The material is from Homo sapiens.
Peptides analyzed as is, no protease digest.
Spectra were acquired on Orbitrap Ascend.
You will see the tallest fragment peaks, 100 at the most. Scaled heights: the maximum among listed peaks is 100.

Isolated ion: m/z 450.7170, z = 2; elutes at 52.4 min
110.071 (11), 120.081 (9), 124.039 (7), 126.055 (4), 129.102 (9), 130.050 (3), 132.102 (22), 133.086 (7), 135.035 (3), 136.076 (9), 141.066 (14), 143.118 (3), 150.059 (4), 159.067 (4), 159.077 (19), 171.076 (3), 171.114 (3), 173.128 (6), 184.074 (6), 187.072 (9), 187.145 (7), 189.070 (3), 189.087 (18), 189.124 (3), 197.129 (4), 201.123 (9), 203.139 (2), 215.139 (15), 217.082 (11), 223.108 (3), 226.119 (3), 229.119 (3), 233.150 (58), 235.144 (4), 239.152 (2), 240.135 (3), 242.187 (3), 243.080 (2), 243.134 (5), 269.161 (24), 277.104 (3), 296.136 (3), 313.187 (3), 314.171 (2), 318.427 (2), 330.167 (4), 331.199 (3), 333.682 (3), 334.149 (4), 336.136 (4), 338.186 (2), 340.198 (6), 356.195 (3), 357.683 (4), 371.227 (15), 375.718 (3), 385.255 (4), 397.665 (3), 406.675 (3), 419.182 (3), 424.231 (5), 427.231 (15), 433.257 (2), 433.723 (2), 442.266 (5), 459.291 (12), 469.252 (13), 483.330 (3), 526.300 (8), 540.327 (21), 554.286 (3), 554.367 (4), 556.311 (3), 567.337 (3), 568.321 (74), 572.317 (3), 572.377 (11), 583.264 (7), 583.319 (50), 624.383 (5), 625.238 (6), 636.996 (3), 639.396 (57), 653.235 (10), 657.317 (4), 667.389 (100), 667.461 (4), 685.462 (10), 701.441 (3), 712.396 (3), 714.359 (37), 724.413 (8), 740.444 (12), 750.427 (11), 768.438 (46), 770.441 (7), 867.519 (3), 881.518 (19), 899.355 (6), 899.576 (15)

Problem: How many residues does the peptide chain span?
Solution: Peptide length = 9 residues.

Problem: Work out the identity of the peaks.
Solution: y(1)+ +L = 132.102; y(2)+ +H = 269.161; y(3)+ +A = 340.198; y(4)+ +S = 427.231; y(5)+ +V = 526.300; y(6)+ +G = 583.319; y(7)+ +M = 714.359; y(7)++ = 357.683; b(2)+ +GE = 187.072; a(2)+ = 159.077; imm. H = 110.071

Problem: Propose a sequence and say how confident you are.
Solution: GEMGVSAHL
Confidence: 0.99
Could also be: n/a